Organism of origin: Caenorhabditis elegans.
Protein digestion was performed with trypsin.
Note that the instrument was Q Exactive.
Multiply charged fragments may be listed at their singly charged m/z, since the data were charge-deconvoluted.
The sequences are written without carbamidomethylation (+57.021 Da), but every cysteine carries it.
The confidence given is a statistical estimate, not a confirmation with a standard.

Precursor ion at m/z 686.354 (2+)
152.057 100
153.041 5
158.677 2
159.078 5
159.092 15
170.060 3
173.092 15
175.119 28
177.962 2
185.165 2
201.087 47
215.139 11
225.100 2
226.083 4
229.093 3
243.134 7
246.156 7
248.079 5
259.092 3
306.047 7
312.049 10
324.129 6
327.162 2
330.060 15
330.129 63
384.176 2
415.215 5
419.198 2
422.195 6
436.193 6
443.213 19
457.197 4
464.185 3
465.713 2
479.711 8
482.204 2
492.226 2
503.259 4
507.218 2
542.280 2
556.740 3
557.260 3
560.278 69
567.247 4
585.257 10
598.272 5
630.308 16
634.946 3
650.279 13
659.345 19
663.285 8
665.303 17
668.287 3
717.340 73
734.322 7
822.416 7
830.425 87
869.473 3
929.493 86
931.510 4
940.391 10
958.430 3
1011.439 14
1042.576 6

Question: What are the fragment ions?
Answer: a2 (173.092); y1 (175.119); b2 (201.087); int. EI-28 (215.139); int. EI (243.134); int. EE (259.092); b3 (330.129); a4 (415.215); b4 (443.213); b5 (542.280); y5 (630.308); y6 (717.340); y7 (830.425); y8 (929.493); y9 (1042.576)

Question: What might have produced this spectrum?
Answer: AEEIVISGNFHR
Estimated probability: 99%

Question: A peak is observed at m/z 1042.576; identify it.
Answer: At m/z 1042.576: y9, corresponding to the last 9 residues (IVISGNFHR), charge 1+.

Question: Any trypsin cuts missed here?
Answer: It has none.

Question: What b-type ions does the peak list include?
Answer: b2, b3, b4 and b5.